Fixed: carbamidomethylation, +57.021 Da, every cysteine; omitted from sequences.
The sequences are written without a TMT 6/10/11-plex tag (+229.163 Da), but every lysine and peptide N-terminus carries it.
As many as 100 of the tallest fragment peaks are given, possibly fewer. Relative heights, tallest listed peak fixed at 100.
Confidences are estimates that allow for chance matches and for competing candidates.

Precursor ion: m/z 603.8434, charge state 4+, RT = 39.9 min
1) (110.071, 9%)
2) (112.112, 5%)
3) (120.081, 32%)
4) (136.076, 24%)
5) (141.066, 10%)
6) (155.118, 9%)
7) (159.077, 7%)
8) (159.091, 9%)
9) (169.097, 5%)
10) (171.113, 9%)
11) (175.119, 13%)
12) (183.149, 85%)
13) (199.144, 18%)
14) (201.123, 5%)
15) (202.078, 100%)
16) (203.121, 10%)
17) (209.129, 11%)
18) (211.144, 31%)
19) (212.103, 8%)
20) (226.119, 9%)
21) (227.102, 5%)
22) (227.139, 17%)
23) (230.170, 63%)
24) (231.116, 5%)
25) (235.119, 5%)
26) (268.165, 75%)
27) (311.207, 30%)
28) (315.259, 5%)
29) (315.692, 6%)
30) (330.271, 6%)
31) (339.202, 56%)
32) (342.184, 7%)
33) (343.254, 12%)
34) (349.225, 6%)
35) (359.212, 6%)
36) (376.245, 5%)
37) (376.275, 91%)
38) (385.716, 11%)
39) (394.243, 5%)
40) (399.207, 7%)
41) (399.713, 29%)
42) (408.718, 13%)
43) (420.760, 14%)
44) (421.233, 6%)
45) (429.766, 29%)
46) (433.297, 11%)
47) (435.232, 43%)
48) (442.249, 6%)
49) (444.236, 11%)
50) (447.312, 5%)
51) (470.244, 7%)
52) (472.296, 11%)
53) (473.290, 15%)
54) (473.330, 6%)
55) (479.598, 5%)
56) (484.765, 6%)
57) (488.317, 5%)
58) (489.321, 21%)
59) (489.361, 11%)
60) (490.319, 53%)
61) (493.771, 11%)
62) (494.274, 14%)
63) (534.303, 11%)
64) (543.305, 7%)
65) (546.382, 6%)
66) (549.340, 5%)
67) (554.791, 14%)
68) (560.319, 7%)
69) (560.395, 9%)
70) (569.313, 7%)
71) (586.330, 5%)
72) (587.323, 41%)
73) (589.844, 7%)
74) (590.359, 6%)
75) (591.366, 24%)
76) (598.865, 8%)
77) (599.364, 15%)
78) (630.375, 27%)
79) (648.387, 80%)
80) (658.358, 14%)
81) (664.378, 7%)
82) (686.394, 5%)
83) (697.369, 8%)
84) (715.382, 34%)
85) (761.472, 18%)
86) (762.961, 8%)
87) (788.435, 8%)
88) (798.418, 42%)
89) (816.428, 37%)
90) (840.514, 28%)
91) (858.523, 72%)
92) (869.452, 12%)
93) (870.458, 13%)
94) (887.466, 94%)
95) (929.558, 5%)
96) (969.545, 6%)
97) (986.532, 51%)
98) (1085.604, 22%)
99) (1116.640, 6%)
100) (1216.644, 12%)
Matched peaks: 376.275 (y(1)), 490.319 (y(2)), 591.366 (y(3)), 648.387 (y(4)), 761.472 (y(5)), 858.523 (y(6)), 429.766 (y(6)²⁺), 929.558 (y(7)), 598.865 (y(10)²⁺), 664.378 (y(11)²⁺), 343.254 (b(1)), 472.296 (b(2)), 587.323 (b(3)), 658.358 (b(4)), 715.382 (b(5)), 816.428 (b(6)), 887.466 (b(7)), 986.532 (b(8)), 1085.604 (b(9)), 1216.644 (b(10)), 473.290 (y(2)-NH3), 630.375 (y(4)-H2O), 315.692 (y(4)-H2O²⁺), 840.514 (y(6)-H2O), 420.760 (y(6)-H2O²⁺), 569.313 (b(3)-H2O), 697.369 (b(5)-H2O), 798.418 (b(6)-H2O), 869.452 (b(7)-H2O), 315.259 (a(1)), 788.435 (a(6)), 141.066 (int GT-H2O), 159.077 (int GT), 169.097 (int AP), 171.113 (int AV), 183.149 (int PL-CO), 199.144 (int VV), 203.121 (int VM-CO), 211.144 (int PL), 226.119 (int GAP), 231.116 (int VM), 268.165 (int PLG), 339.202 (int PLGA), 342.184 (int MPL), 399.207 (int MPLG), 549.340 (int PLGAPI), 230.170 (whole tag), 870.458 (b(7)-H2O isotope)
Candidates:
1. LEDAGTAVVMPLGAPIGTNK [confident]
Mods: only the fixed ones; Elemental formula: C101[13C]8H184N24[15N]2O32S; Calculated mass: 2411.3500 Da; Precursor error: -2.3 ppm; Share of listed intensity explained: 67%; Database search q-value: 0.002; Residues the ladder does not order: P11-G13

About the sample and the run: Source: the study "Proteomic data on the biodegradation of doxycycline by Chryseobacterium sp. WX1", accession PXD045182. The sample was sourced from Chryseobacterium sp. P567. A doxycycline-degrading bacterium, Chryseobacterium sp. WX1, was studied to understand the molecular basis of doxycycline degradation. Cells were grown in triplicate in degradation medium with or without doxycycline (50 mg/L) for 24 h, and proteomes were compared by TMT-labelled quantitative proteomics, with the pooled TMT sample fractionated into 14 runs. The sample: strain: WX1; material: cells; time: 24 h; medium: doxycycline degradation medium. The protease here was trypsin. Fragmentation: HCD; instrument: Orbitrap Exploris 480.